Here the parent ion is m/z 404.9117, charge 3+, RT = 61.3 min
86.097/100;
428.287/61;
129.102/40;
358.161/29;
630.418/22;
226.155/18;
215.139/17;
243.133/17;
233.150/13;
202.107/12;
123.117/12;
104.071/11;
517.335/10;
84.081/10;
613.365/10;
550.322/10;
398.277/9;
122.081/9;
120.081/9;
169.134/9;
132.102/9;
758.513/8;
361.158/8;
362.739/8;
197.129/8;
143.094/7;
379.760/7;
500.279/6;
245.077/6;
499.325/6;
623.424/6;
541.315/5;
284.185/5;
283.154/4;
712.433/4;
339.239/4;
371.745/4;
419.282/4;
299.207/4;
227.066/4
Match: IEDPKLGKVTL
Confidence: confident, 99%
Elemental formula: C55H97N13O17; Monoisotopic mass: 1211.7125 Da; Mass error: +0.6 ppm; Explained intensity: 71%; Bond coverage: 8 of 10; Protein match: PAS domain-containing serine/threonine-protein kinase (PASK, Q96RG2); Position in protein: 1041-1051; Taxon: Homo sapiens; Order taken from the database: G7-V9
Assignments:
86.097/100 L/I immonium;
428.287/61 y8^2+;
129.102/40 ?;
358.161/29 b3;
630.418/22 y6;
226.155/18 internal PK;
215.139/17 a2;
243.133/17 b2;
233.150/13 y2;
202.107/12 ?;
123.117/12 ?;
104.071/11 ?;
517.335/10 y5;
84.081/10 K-NH3 immonium;
613.365/10 ?;
550.322/10 y10^2+;
398.277/9 internal LGKV;
122.081/9 ?;
120.081/9 ?;
169.134/9 ?;
132.102/9 y1;
758.513/8 y7;
361.158/8 ?;
362.739/8 ?;
197.129/8 ?;
143.094/7 ?;
379.760/7 y7^2+;
500.279/6 ?;
245.077/6 internal ED;
499.325/6 y5-H2O;
623.424/6 internal PKLGKV;
541.315/5 b10^2+;
284.185/5 ?;
283.154/4 b5-H2O^2+;
712.433/4 ?;
339.239/4 internal PKL;
371.745/4 ?;
419.282/4 y8-H2O^2+;
299.207/4 internal KLG;
227.066/4 internal ED-H2O

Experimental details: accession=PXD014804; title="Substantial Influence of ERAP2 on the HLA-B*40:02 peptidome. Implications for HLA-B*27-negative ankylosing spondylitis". organism=Homo sapiens. Sample details: strain: HMy2.C1R transfected with HLA-B*40:02; material: B lymphoblastoid cells; extract: HLA class I-bound peptides (W6/32 immunoaffinity, acid elution). No protease digestion was performed before the peptides were measured. Acquired on Q Exactive with HCD.